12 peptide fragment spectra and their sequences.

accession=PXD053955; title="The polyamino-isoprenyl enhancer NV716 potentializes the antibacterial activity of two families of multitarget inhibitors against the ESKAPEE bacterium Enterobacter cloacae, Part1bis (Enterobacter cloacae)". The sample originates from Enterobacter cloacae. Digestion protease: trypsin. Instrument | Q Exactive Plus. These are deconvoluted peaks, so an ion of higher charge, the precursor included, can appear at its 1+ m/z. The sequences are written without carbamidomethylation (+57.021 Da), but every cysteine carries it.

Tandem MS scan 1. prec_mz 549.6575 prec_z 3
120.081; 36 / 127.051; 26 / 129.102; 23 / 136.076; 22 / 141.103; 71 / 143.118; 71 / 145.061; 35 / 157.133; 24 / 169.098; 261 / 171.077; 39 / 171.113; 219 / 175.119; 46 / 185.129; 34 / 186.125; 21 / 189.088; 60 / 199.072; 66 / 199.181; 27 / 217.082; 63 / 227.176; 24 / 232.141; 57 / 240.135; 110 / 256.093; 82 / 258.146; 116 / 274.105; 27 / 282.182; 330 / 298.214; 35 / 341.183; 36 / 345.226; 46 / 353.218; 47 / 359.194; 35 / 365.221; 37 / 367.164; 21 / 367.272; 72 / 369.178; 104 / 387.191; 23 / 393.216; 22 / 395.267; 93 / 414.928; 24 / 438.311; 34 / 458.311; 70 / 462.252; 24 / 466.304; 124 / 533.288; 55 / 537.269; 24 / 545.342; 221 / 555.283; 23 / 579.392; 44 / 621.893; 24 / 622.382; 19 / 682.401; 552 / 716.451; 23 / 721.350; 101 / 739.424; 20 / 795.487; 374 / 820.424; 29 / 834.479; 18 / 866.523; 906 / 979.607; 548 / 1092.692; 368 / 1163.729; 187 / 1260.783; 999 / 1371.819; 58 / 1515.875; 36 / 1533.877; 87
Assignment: LGSEPALIALHSLLGR
Confidence in the match: secure
Also possible: nothing close
Share of listed intensity explained: 91%
Bond coverage: 15 of 15
Organism: Enterobacter cloacae
Precursor neutral mass: 1645.951 Da
Marked peaks: 175.119 is y(1) +R; 232.141 is y(2) +G; 345.226 is y(3) +L; 458.311 is y(4) +L; 545.342 is y(5) +S; 682.401 is y(6) +H; 795.487 is y(7) +L; 866.523 is y(8) +A; 979.607 is y(9) +I; 1092.692 is y(10) +L; 1163.729 is y(11) +A; 1260.783 is y(12) +P; 1533.877 is y(15) +GSE; 171.113 is b(2) +LG; 258.146 is b(3) +S; 387.191 is b(4) +E; 555.283 is b(6) +PA; 621.893 is y(12)-H2O 2+; 622.382 is y(12)-NH3 2+; 1371.819 is y(13)-H2O; 1515.875 is y(15)-H2O; 240.135 is b(3)-H2O; 369.178 is b(4)-H2O; 537.269 is b(6)-H2O; 834.479 is b(9)-H2O; 143.118 is a(2); 359.194 is a(4); 127.051 is internal GS-H2O; 141.103 is internal PA-CO; 145.061 is internal GS; 157.133 is internal AL-CO; 169.098 is internal PA; 185.129 is internal AL; 189.088 is internal SE-CO; 199.072 is internal SE-H2O; 199.181 is internal LI-CO; 217.082 is internal SE; 227.176 is internal LI; 256.093 is internal GSE-H2O; 274.105 is internal GSE; 282.182 is internal PAL; 298.214 is internal ALI; 395.267 is internal PALI; 466.304 is internal PALIA; 579.392 is internal PALIAL

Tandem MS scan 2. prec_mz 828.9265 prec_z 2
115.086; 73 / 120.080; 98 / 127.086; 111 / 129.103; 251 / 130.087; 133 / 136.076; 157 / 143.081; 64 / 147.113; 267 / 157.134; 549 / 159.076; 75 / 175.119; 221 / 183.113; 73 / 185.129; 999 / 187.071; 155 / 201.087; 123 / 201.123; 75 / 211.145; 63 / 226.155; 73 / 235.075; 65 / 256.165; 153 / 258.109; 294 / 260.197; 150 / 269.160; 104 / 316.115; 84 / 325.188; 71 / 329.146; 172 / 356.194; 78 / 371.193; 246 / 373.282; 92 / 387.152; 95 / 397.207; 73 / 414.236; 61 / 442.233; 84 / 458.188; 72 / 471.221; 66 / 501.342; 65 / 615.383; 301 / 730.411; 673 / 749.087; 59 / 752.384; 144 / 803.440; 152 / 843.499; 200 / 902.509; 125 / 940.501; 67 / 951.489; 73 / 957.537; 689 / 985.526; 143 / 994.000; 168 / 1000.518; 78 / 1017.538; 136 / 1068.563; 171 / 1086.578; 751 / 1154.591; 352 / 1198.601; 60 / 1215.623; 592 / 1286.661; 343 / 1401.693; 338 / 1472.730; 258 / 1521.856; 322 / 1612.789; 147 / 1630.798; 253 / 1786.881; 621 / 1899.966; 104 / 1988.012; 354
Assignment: LAADAEENIDNQLLK
Confidence in the match: secure
Also possible: nothing close
Share of listed intensity explained: 66%
Bond coverage: 13 of 14
Precursor neutral mass: 1655.838 Da
Marked peaks: 147.113 is y(1) +K; 260.197 is y(2) +L; 373.282 is y(3) +L; 501.342 is y(4) +Q; 615.383 is y(5) +N; 730.411 is y(6) +D; 843.499 is y(7) +I; 957.537 is y(8) +N; 1086.578 is y(9) +E; 1215.623 is y(10) +E; 1286.661 is y(11) +A; 1401.693 is y(12) +D; 1472.730 is y(13) +A; 185.129 is b(2) +LA; 256.165 is b(3) +A; 371.193 is b(4) +D; 442.233 is b(5) +A; 129.103 is y(1)-H2O; 130.087 is y(1)-NH3; 1068.563 is y(9)-H2O; 1198.601 is y(10)-NH3; 157.134 is a(2); 414.236 is a(5); 115.086 is internal AA-CO; 143.081 is internal AA; 159.076 is internal AD-CO; 187.071 is internal AD; 201.087 is internal AE; 258.109 is internal AAD; 316.115 is internal DAE; 329.146 is internal AADA; 356.194 is internal NQL; 387.152 is internal ADAE; 471.221 is internal IDNQ

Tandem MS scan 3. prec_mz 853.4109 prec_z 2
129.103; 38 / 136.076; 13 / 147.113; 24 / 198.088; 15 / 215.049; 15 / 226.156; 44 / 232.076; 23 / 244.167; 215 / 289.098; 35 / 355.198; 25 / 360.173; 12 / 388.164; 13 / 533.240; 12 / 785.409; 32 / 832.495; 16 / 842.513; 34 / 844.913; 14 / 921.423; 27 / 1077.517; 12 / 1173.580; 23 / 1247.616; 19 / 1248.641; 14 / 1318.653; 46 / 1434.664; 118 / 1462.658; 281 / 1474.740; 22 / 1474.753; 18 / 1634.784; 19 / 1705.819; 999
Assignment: ACGVAGIRPGAYCEPK
Confidence in the match: secure
Also possible: nothing close
Share of listed intensity explained: 94%
Bond coverage: 10 of 15
Precursor neutral mass: 1704.807 Da
Marked peaks: 147.113 is y(1) +K; 244.167 is y(2) +P; 533.240 is y(4) +CE; 921.423 is y(8); 1077.517 is y(9) +R; 1247.616 is y(11) +GI; 1318.653 is y(12) +A; 1474.753 is y(14) +GV; 1634.784 is y(15) +C; 232.076 is b(2) +AC; 289.098 is b(3) +G; 388.164 is b(4) +V; 785.409 is b(8); 1173.580 is b(12); 1462.658 is b(14) +CE; 129.103 is y(1)-H2O; 226.156 is y(2)-H2O; 355.198 is y(3)-H2O; 360.173 is a(4); 1434.664 is a(14); 1705.819 is precursor; 136.076 is imm. Y

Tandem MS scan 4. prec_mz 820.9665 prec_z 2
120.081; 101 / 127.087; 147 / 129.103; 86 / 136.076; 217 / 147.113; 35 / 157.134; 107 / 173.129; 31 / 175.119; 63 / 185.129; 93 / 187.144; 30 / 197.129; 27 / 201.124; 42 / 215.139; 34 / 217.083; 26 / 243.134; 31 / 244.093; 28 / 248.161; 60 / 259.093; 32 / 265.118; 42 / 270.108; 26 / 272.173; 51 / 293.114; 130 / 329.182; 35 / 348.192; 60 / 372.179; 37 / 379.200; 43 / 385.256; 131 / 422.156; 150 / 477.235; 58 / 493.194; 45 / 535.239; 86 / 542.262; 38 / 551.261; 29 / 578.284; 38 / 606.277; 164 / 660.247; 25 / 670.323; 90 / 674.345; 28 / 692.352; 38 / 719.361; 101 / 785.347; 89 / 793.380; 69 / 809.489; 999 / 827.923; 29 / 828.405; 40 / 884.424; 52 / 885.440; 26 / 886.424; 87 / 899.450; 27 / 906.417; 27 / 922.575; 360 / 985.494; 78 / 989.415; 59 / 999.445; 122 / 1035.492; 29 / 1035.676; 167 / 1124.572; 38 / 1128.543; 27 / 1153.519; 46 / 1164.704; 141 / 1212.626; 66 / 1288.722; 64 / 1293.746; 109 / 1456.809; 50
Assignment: AIYEEIIPVLDLPR
Confidence in the match: secure
Also possible: nothing close
Share of listed intensity explained: 61%
Bond coverage: 9 of 13
Precursor neutral mass: 1639.918 Da
Marked peaks: 175.119 is y(1) +R; 272.173 is y(2) +P; 385.256 is y(3) +L; 809.489 is y(7); 922.575 is y(8) +I; 1164.704 is y(10) +EI; 1293.746 is y(11) +E; 1456.809 is y(12) +Y; 185.129 is b(2) +AI; 348.192 is b(3) +Y; 477.235 is b(4) +E; 606.277 is b(5) +E; 719.361 is b(6) +I; 157.134 is a(2); 578.284 is a(5); 197.129 is internal PV; 215.139 is internal EI-CO; 243.134 is internal EI; 259.093 is internal EE; 265.118 is internal YE-CO; 293.114 is internal YE; 372.179 is internal EEI; 422.156 is internal YEE; 535.239 is internal IYEE; 136.076 is imm. Y

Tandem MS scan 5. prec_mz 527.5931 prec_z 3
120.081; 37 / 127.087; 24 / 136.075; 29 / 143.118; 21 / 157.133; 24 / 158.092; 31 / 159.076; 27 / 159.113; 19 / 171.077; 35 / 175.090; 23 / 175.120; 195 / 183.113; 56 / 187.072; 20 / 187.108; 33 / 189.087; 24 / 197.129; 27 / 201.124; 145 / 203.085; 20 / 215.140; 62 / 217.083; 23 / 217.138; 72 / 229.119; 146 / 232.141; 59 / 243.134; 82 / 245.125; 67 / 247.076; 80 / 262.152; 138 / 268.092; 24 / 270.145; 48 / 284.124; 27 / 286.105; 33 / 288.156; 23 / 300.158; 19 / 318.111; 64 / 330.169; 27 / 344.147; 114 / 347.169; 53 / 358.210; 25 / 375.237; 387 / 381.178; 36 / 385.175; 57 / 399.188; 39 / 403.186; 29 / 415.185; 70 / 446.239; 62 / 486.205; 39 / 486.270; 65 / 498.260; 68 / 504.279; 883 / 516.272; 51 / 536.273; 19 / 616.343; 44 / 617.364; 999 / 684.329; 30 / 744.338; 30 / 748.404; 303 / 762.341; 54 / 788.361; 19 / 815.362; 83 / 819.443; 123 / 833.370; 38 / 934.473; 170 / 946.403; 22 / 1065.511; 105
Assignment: LDTSVMDAMLELSR
Confidence in the match: secure
Also possible: nothing close
Share of listed intensity explained: 82%
Bond coverage: 11 of 13
Precursor neutral mass: 1579.757 Da
Marked peaks: 175.120 is y(1) +R; 262.152 is y(2) +S; 375.237 is y(3) +L; 504.279 is y(4) +E; 617.364 is y(5) +L; 748.404 is y(6) +M; 819.443 is y(7) +A; 934.473 is y(8) +D; 1065.511 is y(9) +M; 229.119 is b(2) +LD; 330.169 is b(3) +T; 516.272 is b(5) +SV; 762.341 is b(7) +MD; 833.370 is b(8) +A; 158.092 is y(1)-NH3; 245.125 is y(2)-NH3; 358.210 is y(3)-NH3; 486.270 is y(4)-H2O; 399.188 is b(4)-H2O; 498.260 is b(5)-H2O; 815.362 is b(8)-H2O; 946.403 is b(9)-H2O; 201.124 is a(2); 159.076 is internal DA-CO; 159.113 is internal SV-CO; 171.077 is internal TS-H2O; 175.090 is internal AM-CO; 187.072 is internal DA; 187.108 is internal SV; 189.087 is internal TS; 203.085 is internal AM; 215.140 is internal LE-CO; 217.083 is internal DT; 243.134 is internal LE; 247.076 is internal MD; 270.145 is internal TSV-H2O; 288.156 is internal TSV; 318.111 is internal MDA; 403.186 is internal DTSV

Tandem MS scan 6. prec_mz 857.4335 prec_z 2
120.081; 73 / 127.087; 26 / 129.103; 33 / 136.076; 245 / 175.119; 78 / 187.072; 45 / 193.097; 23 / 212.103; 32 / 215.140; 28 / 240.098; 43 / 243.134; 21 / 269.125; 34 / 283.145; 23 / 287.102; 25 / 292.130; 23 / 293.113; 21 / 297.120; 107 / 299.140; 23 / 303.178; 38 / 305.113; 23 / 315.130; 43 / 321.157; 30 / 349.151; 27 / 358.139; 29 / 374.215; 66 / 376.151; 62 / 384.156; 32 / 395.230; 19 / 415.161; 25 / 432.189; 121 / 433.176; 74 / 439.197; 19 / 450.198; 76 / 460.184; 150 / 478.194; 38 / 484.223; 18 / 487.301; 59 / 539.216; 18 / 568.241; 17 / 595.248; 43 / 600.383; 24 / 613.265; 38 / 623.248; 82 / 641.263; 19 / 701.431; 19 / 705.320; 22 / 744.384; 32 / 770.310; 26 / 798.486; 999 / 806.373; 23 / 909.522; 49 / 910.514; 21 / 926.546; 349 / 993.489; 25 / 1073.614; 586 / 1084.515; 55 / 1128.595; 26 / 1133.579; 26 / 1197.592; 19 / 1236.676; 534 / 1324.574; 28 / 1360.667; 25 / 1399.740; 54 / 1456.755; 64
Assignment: EGAGYYFQPTLLAGAR
Confidence in the match: secure
Also possible: nothing close
Share of listed intensity explained: 79%
Bond coverage: 13 of 15
Organism: Enterobacter cloacae
Precursor neutral mass: 1712.852 Da
Marked peaks: 175.119 is y(1) +R; 303.178 is y(3) +GA; 374.215 is y(4) +A; 487.301 is y(5) +L; 600.383 is y(6) +L; 701.431 is y(7) +T; 798.486 is y(8) +P; 926.546 is y(9) +Q; 1073.614 is y(10) +F; 1236.676 is y(11) +Y; 1399.740 is y(12) +Y; 1456.755 is y(13) +G; 187.072 is b(2) +EG; 315.130 is b(4) +AG; 478.194 is b(5) +Y; 641.263 is b(6) +Y; 909.522 is y(9)-NH3; 240.098 is b(3)-H2O; 297.120 is b(4)-H2O; 460.184 is b(5)-H2O; 623.248 is b(6)-H2O; 770.310 is b(7)-H2O; 450.198 is a(5); 613.265 is a(6); 215.140 is internal TL; 292.130 is internal AGY; 349.151 is internal GAGY; 384.156 is internal GYY; 439.197 is internal YFQ; 120.081 is imm. F; 136.076 is imm. Y

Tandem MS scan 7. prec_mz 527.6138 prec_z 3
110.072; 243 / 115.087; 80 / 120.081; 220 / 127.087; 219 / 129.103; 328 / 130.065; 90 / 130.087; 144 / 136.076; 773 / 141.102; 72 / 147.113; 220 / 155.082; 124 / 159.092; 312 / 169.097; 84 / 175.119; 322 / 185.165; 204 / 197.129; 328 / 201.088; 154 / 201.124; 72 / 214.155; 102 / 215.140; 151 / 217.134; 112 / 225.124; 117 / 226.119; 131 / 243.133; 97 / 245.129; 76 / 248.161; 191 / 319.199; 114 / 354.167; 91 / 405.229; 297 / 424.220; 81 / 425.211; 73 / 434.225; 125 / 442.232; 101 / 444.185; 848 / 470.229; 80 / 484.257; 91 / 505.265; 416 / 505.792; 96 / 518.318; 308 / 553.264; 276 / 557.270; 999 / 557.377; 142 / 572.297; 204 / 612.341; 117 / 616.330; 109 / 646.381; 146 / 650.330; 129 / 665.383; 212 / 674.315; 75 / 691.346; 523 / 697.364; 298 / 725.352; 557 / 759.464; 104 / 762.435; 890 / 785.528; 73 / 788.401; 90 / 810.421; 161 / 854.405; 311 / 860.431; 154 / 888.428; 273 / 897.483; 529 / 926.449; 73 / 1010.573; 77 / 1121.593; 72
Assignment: QLEAELGDINHLTK
Confidence in the match: probable
Also possible: nothing close
Share of listed intensity explained: 20%
Bond coverage: 6 of 13
Precursor neutral mass: 1579.820 Da
Marked peaks: 147.113 is y(1) +K; 248.161 is y(2) +T; 612.341 is y(5) +NHL; 897.483 is y(8) +GDI; 1010.573 is y(9) +L; 505.792 is y(9) 2+; 442.232 is b(4); 129.103 is y(1)-H2O; 130.087 is y(1)-NH3; 1121.593 is y(10)-H2O; 225.124 is b(2)-NH3; 354.167 is b(3)-NH3; 424.220 is b(4)-H2O; 425.211 is b(4)-NH3; 553.264 is b(5)-H2O; 214.155 is a(2); 110.072 is imm. H

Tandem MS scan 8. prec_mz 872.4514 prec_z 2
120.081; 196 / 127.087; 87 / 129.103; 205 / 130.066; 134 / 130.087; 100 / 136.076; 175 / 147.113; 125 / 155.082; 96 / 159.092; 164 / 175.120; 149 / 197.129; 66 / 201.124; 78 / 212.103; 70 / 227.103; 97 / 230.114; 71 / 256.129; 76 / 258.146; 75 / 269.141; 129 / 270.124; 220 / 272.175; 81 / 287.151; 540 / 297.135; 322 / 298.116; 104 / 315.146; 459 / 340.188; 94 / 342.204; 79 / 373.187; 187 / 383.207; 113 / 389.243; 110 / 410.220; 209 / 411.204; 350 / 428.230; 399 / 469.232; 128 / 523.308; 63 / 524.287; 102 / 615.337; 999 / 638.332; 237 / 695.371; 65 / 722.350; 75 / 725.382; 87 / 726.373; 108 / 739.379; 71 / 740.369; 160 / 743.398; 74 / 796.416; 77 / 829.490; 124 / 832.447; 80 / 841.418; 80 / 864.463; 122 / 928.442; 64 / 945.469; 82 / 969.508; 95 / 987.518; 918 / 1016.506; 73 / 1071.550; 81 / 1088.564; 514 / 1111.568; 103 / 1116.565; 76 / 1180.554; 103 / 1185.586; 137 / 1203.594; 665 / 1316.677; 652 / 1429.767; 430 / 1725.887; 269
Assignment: QWIIDTPFQPELEK
Confidence in the match: secure
Also possible: nothing close
Share of listed intensity explained: 76%
Bond coverage: 9 of 13
Precursor neutral mass: 1742.888 Da
Marked peaks: 147.113 is y(1) +K; 389.243 is y(3) +LE; 615.337 is y(5) +PE; 743.398 is y(6) +Q; 987.518 is y(8) +PF; 1088.564 is y(9) +T; 1203.594 is y(10) +D; 1316.677 is y(11) +I; 1429.767 is y(12) +I; 315.146 is b(2) +QW; 428.230 is b(3) +I; 129.103 is y(1)-H2O; 130.087 is y(1)-NH3; 258.146 is y(2)-H2O; 725.382 is y(6)-H2O; 726.373 is y(6)-NH3; 969.508 is y(8)-H2O; 1185.586 is y(10)-H2O; 297.135 is b(2)-H2O; 298.116 is b(2)-NH3; 410.220 is b(3)-H2O; 411.204 is b(3)-NH3; 523.308 is b(4)-H2O; 524.287 is b(4)-NH3; 638.332 is b(5)-H2O; 739.379 is b(6)-H2O; 740.369 is b(6)-NH3; 1111.568 is b(9)-H2O; 287.151 is a(2); 227.103 is internal PE; 340.188 is internal PEL; 342.204 is internal IID; 373.187 is internal PFQ; 469.232 is internal PELE; 120.081 is imm. F; 159.092 is imm. W

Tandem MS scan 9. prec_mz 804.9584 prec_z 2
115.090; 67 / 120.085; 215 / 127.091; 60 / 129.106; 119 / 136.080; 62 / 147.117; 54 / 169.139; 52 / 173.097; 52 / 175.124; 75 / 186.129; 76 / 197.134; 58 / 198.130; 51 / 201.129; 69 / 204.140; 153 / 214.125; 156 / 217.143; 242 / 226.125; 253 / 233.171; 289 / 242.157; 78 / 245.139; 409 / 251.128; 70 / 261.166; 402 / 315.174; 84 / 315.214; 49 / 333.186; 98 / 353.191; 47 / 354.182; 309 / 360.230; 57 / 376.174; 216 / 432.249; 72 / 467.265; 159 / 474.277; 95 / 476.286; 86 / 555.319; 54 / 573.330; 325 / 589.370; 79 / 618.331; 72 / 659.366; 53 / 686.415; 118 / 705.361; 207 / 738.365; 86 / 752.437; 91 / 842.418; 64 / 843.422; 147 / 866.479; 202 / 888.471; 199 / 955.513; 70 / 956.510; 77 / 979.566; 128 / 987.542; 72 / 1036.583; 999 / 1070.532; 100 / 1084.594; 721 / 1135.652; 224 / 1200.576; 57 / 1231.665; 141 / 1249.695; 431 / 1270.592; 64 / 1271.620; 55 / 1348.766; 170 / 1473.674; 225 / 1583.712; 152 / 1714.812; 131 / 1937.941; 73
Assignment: FLVNVGLNYLTLSR
Confidence in the match: secure
Also possible: nothing close
Share of listed intensity explained: 26%
Bond coverage: 9 of 13
Precursor neutral mass: 1607.902 Da
Marked peaks: 476.286 is y(4); 589.370 is y(5) +L; 752.437 is y(6) +Y; 866.479 is y(7) +N; 979.566 is y(8) +L; 1036.583 is y(9) +G; 1135.652 is y(10) +V; 1249.695 is y(11) +N; 1348.766 is y(12) +V; 360.230 is b(3) +FLV; 474.277 is b(4) +N

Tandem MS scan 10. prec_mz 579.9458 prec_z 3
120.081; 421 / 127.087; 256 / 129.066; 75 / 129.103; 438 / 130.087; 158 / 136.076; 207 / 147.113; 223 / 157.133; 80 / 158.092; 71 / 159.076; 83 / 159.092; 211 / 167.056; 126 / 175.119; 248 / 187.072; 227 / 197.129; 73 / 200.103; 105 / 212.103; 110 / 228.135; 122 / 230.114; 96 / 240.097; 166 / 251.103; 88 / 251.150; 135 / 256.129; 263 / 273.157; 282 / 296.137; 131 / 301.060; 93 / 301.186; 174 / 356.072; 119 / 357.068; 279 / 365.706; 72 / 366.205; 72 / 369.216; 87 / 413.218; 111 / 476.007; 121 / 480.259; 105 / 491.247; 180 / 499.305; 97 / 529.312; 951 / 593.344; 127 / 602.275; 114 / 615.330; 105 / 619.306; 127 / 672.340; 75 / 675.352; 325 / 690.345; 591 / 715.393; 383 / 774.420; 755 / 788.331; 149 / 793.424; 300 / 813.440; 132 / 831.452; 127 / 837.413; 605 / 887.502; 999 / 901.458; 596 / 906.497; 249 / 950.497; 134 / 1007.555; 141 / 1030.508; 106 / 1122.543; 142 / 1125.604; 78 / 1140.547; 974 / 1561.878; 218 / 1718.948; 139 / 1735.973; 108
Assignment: VNQASCQLFAQSQEK
Confidence in the match: secure
Also possible: nothing close
Share of listed intensity explained: 23%
Bond coverage: 7 of 14
Organism: Enterobacter cloacae
Precursor neutral mass: 1736.816 Da
Marked peaks: 147.113 is y(1) +K; 491.247 is y(4) +SQE; 619.306 is y(5) +Q; 690.345 is y(6) +A; 837.413 is y(7) +F; 950.497 is y(8) +L; 413.218 is b(4); 788.331 is b(7) +SCQ; 129.103 is y(1)-H2O; 130.087 is y(1)-NH3; 602.275 is y(5)-NH3; 672.340 is y(6)-H2O; 120.081 is imm. F

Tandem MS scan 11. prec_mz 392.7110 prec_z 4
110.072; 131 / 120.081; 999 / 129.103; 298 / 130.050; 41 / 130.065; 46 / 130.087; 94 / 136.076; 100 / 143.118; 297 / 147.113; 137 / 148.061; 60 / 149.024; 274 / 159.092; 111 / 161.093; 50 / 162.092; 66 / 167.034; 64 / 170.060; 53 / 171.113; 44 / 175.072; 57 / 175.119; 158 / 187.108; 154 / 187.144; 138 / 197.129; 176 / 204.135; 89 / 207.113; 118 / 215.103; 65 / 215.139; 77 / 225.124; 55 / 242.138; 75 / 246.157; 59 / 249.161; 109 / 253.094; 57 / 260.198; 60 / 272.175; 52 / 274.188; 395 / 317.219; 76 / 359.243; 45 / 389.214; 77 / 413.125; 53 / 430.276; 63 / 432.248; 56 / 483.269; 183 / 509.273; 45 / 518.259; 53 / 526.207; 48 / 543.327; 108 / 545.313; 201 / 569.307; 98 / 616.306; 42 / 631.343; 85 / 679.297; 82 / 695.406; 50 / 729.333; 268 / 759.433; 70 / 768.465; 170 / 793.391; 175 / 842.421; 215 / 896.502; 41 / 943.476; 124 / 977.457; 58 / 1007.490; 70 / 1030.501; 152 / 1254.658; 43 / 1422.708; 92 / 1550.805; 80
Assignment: KWLEDHKLEDVR
Confidence in the match: secure
Also possible: nothing close
Share of listed intensity explained: 16%
Bond coverage: 7 of 11
Precursor neutral mass: 1566.815 Da
Marked peaks: 175.119 is y(1) +R; 274.188 is y(2) +V; 389.214 is y(3) +D; 518.259 is y(4) +E; 631.343 is y(5) +L; 759.433 is y(6) +K; 896.502 is y(7) +H; 1422.708 is y(11)-NH3; 110.072 is imm. H; 159.092 is imm. W

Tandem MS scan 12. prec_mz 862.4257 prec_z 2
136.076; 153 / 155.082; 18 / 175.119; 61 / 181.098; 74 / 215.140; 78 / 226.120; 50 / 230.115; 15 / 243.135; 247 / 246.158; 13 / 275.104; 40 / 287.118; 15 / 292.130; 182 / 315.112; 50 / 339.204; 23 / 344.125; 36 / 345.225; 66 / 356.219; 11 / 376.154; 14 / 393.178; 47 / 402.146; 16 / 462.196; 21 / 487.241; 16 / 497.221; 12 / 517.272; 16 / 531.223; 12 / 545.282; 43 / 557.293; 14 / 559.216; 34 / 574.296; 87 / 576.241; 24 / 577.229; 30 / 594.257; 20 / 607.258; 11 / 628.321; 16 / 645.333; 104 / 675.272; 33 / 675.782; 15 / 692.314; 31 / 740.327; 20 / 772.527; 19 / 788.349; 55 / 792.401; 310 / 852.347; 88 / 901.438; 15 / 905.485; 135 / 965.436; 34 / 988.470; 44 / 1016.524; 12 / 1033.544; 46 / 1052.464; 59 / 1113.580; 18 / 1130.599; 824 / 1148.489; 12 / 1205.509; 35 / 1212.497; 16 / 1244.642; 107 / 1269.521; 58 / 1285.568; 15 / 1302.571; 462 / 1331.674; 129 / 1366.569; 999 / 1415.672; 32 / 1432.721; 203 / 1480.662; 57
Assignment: YQTSNPQIFAGGDAVR
Confidence in the match: secure
Also possible: nothing close
Share of listed intensity explained: 50%
Bond coverage: 12 of 15
Precursor neutral mass: 1722.837 Da
Marked peaks: 175.119 is y(1) +R; 345.225 is y(3) +AV; 517.272 is y(5) +GD; 574.296 is y(6) +G; 645.333 is y(7) +A; 792.401 is y(8) +F; 905.485 is y(9) +I; 1033.544 is y(10) +Q; 1130.599 is y(11) +P; 1244.642 is y(12) +N; 1331.674 is y(13) +S; 1432.721 is y(14) +T; 292.130 is b(2) +YQ; 393.178 is b(3) +T; 594.257 is b(5) +SN; 1016.524 is y(10)-NH3; 1113.580 is y(11)-NH3; 557.293 is y(11)-NH3 2+; 275.104 is b(2)-NH3; 376.154 is b(3)-NH3; 462.196 is b(4)-H2O; 576.241 is b(5)-H2O; 577.229 is b(5)-NH3; 226.120 is internal PQ; 230.115 is internal QT; 339.204 is internal PQI; 136.076 is imm. Y